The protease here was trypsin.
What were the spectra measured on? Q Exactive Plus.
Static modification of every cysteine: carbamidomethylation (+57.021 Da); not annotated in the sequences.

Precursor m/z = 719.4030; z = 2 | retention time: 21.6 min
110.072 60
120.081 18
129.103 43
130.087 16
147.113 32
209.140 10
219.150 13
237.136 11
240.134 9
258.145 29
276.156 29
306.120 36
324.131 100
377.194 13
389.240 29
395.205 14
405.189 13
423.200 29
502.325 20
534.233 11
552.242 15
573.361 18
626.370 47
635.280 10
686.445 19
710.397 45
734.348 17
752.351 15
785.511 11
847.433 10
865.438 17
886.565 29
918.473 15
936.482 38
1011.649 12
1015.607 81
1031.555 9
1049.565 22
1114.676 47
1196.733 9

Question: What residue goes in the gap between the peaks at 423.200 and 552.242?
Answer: The peaks are 129.042 apart, matching glutamate (E) with residue mass 129.043.

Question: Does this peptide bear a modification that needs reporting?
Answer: No reportable modification.

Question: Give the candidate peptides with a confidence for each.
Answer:
#1 EGHVETVLALLEK [0.99]

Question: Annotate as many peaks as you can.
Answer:
| m/z | ion |
|---|---|
| 324.131 | b3 |
| 1015.607 | y9 |
| 110.072 | H immonium |
| 1114.676 | y10 |
| 626.370 | y11 2+ |
| 710.397 | p-H2O 2+ |
| 129.103 | y1-H2O |
| 936.482 | b9 |
| 306.120 | b3-H2O |
| 147.113 | y1 |
| 389.240 | y3 |
| 423.200 | b4 |
| 886.565 | y8 |
| 276.156 | y2 |
| 258.145 | y2-H2O |
| 1049.565 | b10 |
| 502.325 | y4 |
| 686.445 | y6 |
| 573.361 | y5 |
| 734.348 | b7-H2O |
| 865.438 | b8 |
| 130.087 | y1-NH3 |
| 918.473 | b9-H2O |
| 552.242 | b5 |
| 395.205 | a4 |
| 405.189 | b4-H2O |
| 237.136 | HV internal |
| 534.233 | b5-H2O |
| 785.511 | y7 |
| 209.140 | HV-CO internal |
| 847.433 | b8-H2O |
| 635.280 | b6-H2O |
| 1031.555 | b10-H2O |

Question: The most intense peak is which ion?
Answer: That's b3 at m/z 324.131, in other words the first 3 residues (EGH), charge 1+.

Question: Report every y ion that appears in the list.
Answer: y1, y2, y3, y4, y5, y6, y7, y8, y9, y10 and y11.